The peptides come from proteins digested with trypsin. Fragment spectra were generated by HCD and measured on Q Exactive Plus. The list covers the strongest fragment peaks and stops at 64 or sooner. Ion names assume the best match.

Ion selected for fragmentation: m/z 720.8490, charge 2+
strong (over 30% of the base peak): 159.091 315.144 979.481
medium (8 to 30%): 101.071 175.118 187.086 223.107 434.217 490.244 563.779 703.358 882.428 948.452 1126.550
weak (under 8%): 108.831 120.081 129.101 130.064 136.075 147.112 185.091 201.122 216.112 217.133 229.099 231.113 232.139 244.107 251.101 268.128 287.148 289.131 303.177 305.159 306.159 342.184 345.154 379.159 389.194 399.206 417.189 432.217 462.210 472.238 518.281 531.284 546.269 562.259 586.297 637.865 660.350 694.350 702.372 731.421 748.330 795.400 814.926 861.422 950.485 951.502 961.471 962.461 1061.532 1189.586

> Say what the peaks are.
101.071: a(2), 120.081: Imm-F, 136.075: Imm-Y, 159.091: Imm-W, 175.118: y(1), 185.091: internal-PS, 216.112: internal-GW-CO, 244.107: internal-GW, 287.148: a(3), 303.177: y(2), 315.144: b(3), 389.194: y(6)-H2O 2+, 432.217: y(3), 434.217: a(4), 462.210: b(4), 490.244: y(8) 2+, 531.284: y(4), 563.779: y(9) 2+, 694.350: y(5), 795.400: y(6), 882.428: y(7), 961.471: y(8)-H2O, 962.461: y(8)-NH3, 979.481: y(8), 1126.550: y(9)

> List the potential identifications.
AGWFPSTYVEQR - 0.99

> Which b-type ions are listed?
b3 and b4.

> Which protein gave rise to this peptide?
SH3 domain-containing protein (AXG93_4201s1390, A0A176WAX3), residues 502 to 513; it is shared, with other genes numbering 1.